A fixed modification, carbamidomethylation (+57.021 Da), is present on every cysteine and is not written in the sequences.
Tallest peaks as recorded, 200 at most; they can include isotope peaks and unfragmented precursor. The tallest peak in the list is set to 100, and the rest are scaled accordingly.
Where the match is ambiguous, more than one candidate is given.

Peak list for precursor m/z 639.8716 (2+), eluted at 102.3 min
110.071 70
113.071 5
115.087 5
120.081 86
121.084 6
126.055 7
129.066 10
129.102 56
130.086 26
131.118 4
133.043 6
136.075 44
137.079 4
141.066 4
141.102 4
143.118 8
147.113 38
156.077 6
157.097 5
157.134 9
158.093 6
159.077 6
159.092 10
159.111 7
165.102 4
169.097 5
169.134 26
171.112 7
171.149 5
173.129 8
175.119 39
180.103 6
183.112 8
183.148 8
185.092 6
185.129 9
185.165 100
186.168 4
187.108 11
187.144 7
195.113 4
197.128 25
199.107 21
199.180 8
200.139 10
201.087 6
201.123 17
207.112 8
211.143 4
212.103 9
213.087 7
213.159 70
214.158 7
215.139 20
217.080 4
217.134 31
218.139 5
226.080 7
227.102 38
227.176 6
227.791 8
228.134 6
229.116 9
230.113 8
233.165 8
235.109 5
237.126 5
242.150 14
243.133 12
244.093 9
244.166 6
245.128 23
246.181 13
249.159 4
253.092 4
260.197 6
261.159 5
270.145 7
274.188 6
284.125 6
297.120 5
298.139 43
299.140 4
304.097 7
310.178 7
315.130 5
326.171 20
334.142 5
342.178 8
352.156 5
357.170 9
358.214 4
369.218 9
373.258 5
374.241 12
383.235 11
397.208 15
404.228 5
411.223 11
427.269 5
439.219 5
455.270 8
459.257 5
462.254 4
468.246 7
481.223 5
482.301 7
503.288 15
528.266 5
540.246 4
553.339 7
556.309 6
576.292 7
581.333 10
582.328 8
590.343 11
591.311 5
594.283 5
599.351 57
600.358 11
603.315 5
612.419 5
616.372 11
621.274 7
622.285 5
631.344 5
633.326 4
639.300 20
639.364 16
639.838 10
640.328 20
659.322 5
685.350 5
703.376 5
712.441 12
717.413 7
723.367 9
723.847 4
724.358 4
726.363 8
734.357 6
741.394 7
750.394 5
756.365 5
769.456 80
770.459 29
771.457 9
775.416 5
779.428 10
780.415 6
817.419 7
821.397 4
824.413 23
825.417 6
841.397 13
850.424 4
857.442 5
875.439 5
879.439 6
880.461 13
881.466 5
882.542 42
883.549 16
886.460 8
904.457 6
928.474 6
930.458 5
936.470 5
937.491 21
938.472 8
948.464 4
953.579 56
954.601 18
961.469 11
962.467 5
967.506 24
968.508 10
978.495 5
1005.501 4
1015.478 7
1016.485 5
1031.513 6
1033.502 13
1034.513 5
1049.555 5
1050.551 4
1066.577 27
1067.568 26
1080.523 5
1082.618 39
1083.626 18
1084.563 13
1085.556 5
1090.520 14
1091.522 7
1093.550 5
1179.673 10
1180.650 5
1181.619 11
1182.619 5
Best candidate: VPEALGLPEVVR, 0.99
Modifications: none
Mass error: -4.4 ppm
Matched intensity: 26%
Bonds covered: 10 of 11
Protein: Inositol 1,4,5-trisphosphate receptor-interacting protein (Itprip, Q3TNL8)
Protein's organism: Mus musculus
Observed mass: 1277.729 Da
Peaks accounted for: y1-NH3 (158.093), a2 (169.134), y1 (175.119), b2 (197.128), internal-ALG (242.150), y2 (274.188), internal-PEA (298.139), internal-PEA isotope (299.140), b3 (326.171), y3 (373.258), b4 (397.208), internal-PEAL (411.223), internal-PEALG (468.246), internal-PEALGL (581.333), y5-NH3 (582.328), y11(2+) (590.343), y5 (599.351), y5 isotope (600.358), y6 (712.441), y7 (769.456), y7 isotope (770.459), y7 2nd isotope (771.457), y8 (882.542), y8 isotope (883.549), y9 (953.579), y10 (1082.618), y10 isotope (1083.626), y11 (1179.673)
Probable co-eluting peptide: IVLLDSSLEYK [z=2] - y1 (147.113), b2 (213.159), y2 (310.178), y3 (439.219), y6 (726.363), y7 (841.397), y9 (1067.568)

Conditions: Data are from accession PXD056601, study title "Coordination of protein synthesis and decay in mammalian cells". The specimen is from Mus musculus. Cleavage enzyme: trypsin. MS instrument: Orbitrap Exploris 480 | fragmentation: HCD.